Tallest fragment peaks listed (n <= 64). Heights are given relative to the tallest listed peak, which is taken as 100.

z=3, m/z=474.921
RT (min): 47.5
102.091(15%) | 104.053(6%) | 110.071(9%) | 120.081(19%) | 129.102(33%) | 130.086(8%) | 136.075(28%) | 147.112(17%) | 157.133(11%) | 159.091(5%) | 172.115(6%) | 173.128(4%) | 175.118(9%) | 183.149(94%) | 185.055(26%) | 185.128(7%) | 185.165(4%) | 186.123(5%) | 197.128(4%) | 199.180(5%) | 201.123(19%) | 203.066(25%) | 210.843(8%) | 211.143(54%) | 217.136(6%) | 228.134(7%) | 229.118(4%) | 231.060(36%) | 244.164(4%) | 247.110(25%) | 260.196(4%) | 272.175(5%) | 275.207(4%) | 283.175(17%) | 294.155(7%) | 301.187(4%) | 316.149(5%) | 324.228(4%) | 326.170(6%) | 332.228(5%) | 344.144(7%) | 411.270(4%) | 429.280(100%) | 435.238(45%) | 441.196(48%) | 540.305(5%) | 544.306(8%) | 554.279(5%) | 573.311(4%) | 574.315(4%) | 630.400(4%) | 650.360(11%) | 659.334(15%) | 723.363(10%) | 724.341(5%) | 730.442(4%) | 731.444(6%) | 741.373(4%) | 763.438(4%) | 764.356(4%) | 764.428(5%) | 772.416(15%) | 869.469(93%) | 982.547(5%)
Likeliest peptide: DDLPLPLDDPGKK
How sure: firm, 99%
PTMs: none | Theoretical neutral mass: 1421.7402 Da | Backbone bonds with an ion: 11 of 12 | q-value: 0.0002 | Observed mass: 1421.741 Da
Fragment ions: 147.112 y1 +K, 275.207 y2 +K, 332.228 y3 +G, 429.280 y4 +P, 544.306 y5 +D, 659.334 y6 +D, 772.416 y7 +L, 869.469 y8 +P, 435.238 y8^2, 982.547 y9 +L, 540.305 y10^2 +P, 231.060 b2 +DD, 344.144 b3 +L, 441.196 b4 +P, 554.279 b5 +L, 129.102 y1-H2O, 130.086 y1-NH3, 411.270 y4-H2O, 203.066 a2, 316.149 a3, 183.149 int LP-CO, 186.123 int GK, 201.123 int DL-CO, 211.143 int LP, 229.118 int DL, 283.175 int PGK, 324.228 int LPL, 326.170 int DLP

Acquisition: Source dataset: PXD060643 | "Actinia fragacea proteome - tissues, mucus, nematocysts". Sample from Actinia fragacea. Sample details: material: nematocysts; extract: SDT buffer protein extract, trypsin digest. Proteins were proteolysed with trypsin. Measured on Q Exactive HF.